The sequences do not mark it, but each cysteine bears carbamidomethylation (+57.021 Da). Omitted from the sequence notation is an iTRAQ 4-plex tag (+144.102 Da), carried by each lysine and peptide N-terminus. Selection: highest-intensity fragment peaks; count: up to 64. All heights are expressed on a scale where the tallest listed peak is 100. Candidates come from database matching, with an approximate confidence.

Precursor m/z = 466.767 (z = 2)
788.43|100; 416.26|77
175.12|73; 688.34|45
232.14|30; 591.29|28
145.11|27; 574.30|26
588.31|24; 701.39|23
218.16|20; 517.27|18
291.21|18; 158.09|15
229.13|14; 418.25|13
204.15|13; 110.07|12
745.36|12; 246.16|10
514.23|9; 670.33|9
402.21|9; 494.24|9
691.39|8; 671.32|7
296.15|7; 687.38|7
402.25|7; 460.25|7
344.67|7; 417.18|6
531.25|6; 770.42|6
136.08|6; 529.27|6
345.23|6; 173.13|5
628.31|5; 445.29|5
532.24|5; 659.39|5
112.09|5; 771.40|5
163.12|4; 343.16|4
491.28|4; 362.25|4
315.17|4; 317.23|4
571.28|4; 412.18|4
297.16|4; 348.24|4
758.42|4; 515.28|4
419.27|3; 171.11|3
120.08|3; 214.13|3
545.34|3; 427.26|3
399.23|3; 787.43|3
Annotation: 112.09 -> imm(R-NH3), 145.11 -> tag ion, 158.09 -> y1-NH3, 171.11 -> IG internal, 175.12 -> y1, 204.15 -> a1, 229.13 -> y2-NH3, 232.14 -> b1, 246.16 -> y2, 317.23 -> a2, 343.16 -> GDLG internal, 345.23 -> b2, 399.23 -> y4-NH3, 402.25 -> b3, 416.26 -> y4, 517.27 -> b4, 571.28 -> y6-NH3, 588.31 -> y6, 659.39 -> a6, 687.38 -> b6, 701.39 -> y7, 758.42 -> b7
Putative peptide: SIGDLGAR, probability 95%
Monoisotopic mass: 931.5209 Da
Share of listed intensity explained: 45%
Cleavages seen: 6 of 7
Protein: Methylthioribose-1-phosphate isomerase (Mri1, Q9CQT1)
Protein positions: 142-149
Organism: Mus musculus
Observed mass: 931.519 Da
Order taken from the database: L5-G6

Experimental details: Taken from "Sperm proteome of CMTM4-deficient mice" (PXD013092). The origin of the sample is Mus musculus. Experimental condition: material: sperm; itraq mix: Cmtm4 knockout and wild type. The peptides result from digestion with trypsin. Instrument: Q Exactive.